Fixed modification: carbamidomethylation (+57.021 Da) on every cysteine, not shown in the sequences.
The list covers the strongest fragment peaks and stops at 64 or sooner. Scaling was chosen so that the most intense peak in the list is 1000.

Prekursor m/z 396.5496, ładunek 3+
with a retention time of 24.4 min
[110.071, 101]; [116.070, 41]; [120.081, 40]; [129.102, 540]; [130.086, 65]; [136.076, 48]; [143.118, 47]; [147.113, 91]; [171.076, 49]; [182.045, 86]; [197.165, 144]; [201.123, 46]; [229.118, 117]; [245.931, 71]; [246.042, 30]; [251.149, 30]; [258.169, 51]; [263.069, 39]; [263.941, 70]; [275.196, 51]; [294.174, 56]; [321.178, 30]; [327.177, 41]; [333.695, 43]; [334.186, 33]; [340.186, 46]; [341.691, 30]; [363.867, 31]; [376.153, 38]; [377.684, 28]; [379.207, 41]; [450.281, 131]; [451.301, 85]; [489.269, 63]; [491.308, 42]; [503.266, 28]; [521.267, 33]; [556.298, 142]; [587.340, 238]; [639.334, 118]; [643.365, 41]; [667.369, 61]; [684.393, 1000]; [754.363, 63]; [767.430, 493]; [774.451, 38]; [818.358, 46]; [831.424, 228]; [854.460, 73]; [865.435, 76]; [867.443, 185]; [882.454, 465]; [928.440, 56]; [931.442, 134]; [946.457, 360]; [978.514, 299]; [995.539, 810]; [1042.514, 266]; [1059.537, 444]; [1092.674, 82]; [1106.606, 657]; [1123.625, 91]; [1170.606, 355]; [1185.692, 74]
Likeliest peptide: KIDM(ox)PHRFK, probability 99%
Molecular formula: C53H86N16O13S; Calculated monoisotopic mass: 1186.6281 Da; Error: -0.9 ppm; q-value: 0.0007; Order not fixed by the main ion series: R7-F8
Marked peaks: 147.113: y1+, 450.281: y3+, 587.340: y4+, 294.174: y4++, 684.393: y5+, 831.424: y6+, 946.457: y7+, 1059.537: y8+, 521.267: b8++, 129.102: y1-H2O+, 130.086: y1-NH3+, 667.369: y5-NH3+, 334.186: y5-NH3++, 767.430: y6-CH4SO+, 882.454: y7-CH4SO+, 928.440: y7-H2O+, 995.539: y8-CH4SO+, 1042.514: y8-NH3+, 340.186: b3-NH3+, 376.153: internal-IDM(ox), 110.071: immonium H, 120.081: immonium F

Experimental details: The sample analysed here came from Homo sapiens. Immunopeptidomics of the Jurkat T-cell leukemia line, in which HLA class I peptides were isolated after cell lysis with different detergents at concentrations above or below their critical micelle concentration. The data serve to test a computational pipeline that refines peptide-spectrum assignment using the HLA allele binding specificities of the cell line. Detergent lysis, W6/32 anti-HLA class I immunoprecipitation, acid elution, reversed-phase prefractionation pooled into two fractions (odd/even), nano-UPLC-MS/MS on Orbitrap Fusion Lumos, unspecific cleavage, label-free. Digestion protocol: none (no protease). Recorded on Orbitrap Fusion Lumos.